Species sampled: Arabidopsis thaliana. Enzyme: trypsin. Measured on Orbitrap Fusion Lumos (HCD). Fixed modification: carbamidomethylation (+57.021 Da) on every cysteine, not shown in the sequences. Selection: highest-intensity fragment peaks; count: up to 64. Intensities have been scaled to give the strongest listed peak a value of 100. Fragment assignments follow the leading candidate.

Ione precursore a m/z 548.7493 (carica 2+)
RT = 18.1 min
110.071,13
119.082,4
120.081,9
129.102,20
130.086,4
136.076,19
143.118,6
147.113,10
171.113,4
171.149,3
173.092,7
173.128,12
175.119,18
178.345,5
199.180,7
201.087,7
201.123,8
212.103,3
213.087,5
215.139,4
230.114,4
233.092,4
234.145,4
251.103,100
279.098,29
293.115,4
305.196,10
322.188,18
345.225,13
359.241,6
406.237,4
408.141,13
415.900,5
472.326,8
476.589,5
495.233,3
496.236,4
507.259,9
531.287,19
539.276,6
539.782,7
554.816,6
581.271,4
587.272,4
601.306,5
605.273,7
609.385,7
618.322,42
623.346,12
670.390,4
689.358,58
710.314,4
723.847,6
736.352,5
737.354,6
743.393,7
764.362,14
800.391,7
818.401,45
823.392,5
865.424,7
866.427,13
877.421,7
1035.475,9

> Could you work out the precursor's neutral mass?
From (m/z − 1.00728) × 2 we get 1095.484 Da.

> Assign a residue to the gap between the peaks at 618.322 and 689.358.
The peaks are 71.036 apart, matching alanine (A) with residue mass 71.037.

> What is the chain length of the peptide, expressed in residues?
Number of residues: 10.

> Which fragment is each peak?
175.119 = y1 +R | 345.225 = y3 +GL | 531.287 = y5 +GE | 618.322 = y6 +S | 689.358 = y7 +A | 818.401 = y8 +E | 279.098 = b2 +DY | 408.141 = b3 +E | 800.391 = y8-H2O | 251.103 = a2 | 143.118 = internal GL-CO | 171.113 = internal GL | 173.092 = internal EA-CO | 201.087 = internal EA | 293.115 = internal YE | 136.076 = immonium Y

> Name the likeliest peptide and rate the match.
DYEASGEGLR (very high)

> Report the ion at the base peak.
Peak at m/z 251.103, assigned a2: the first 2 residues (DY), charge 1+, minus CO.

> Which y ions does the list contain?
y1, y3, y5, y6, y7 and y8.

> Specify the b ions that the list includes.
b2 and b3.